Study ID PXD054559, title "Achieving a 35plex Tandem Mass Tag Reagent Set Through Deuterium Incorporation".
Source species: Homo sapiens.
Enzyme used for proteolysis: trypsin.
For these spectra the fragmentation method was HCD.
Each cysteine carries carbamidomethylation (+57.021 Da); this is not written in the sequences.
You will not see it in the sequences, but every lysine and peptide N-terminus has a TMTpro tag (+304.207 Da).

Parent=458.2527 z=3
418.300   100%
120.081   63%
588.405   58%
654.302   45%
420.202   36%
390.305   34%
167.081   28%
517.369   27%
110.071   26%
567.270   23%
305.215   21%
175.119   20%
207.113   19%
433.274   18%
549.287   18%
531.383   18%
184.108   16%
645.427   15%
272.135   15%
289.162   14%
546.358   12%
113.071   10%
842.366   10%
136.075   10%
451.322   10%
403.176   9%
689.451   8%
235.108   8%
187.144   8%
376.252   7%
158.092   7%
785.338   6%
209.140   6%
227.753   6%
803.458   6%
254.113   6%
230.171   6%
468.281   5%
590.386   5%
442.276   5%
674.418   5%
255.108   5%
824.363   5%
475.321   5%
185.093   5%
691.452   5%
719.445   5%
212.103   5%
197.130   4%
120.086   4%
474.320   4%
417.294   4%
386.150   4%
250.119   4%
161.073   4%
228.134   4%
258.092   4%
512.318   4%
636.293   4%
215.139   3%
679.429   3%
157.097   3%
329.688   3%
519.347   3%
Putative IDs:
1. LLGMSFMNR (very high, 99%)
Mods: only the fixed ones
Formula: C54[13C]7H102N14[15N]2O15S2
Precursor mass error: +2.6 ppm
Share of listed intensity explained: 60%
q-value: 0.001
Source protein: Leucyl-cystinyl aminopeptidase (LNPEP, Q9UIQ6)
Protein positions: 76-84
Species: Homo sapiens
Fragment annotation: {"imm F": 120.081, "y(1)-NH3": 158.092, "y(1)": 175.119, "internal SF-CO": 207.113, "internal SF": 235.108, "y(2)-NH3": 272.135, "y(2)": 289.162, "tag ion": 305.215, "a(1)": 390.305, "y(3)-NH3": 403.176, "b(1)": 418.300, "y(3)": 420.202, "b(2)": 531.383, "y(4)": 567.270, "b(3)": 588.405, "y(5)-H2O": 636.293, "y(5)": 654.302, "a(4)": 691.452, "b(4)": 719.445, "y(6)": 785.338, "y(7)": 842.366}